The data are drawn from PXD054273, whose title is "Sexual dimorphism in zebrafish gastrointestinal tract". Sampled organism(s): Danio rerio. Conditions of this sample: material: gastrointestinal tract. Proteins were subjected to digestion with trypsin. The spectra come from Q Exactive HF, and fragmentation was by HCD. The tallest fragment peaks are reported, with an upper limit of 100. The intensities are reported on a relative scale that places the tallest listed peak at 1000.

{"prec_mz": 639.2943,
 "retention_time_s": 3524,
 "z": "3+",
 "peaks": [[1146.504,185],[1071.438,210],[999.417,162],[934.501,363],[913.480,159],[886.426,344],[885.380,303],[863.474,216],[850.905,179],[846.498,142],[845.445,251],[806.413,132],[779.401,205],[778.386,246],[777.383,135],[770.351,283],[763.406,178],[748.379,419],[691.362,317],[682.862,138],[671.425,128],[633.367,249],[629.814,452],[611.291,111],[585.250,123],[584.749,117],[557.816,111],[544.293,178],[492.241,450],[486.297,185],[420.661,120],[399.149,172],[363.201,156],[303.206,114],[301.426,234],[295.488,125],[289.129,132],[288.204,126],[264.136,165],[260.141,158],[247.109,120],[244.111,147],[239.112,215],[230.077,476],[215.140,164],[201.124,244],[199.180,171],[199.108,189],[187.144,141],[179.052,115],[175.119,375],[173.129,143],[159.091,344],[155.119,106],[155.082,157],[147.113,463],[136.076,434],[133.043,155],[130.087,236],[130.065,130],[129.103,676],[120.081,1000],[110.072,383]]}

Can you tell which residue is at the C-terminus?
Residue: arginine (R).

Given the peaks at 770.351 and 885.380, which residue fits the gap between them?
The gap equals 115.029 and corresponds to aspartate (D), which has a residue mass of 115.027.

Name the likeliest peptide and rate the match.
KAC[+57.0215]IAFGPGEDMFESTR
ID confidence: 99%

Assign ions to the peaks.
{"120.081": "imm F", "133.043": "imm C(cam)", "175.119": "y1", "264.136": "b5-NH3++", "363.201": "y3", "399.149": "internal-PGED", "492.241": "y4", "544.293": "b5", "584.749": "y10++", "585.250": "y10++ 13C", "691.362": "b6", "748.379": "b7", "770.351": "y6", "845.445": "b8", "885.380": "y7", "1071.438": "y9"}

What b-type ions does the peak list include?
b5, b6, b7 and b8.

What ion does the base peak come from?
m/z 120.081 is labelled imm F, which refers to the immonium ion of phenylalanine.

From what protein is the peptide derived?
Neutral ceramidase (asah2, Q5W7F1), residues 340 to 356.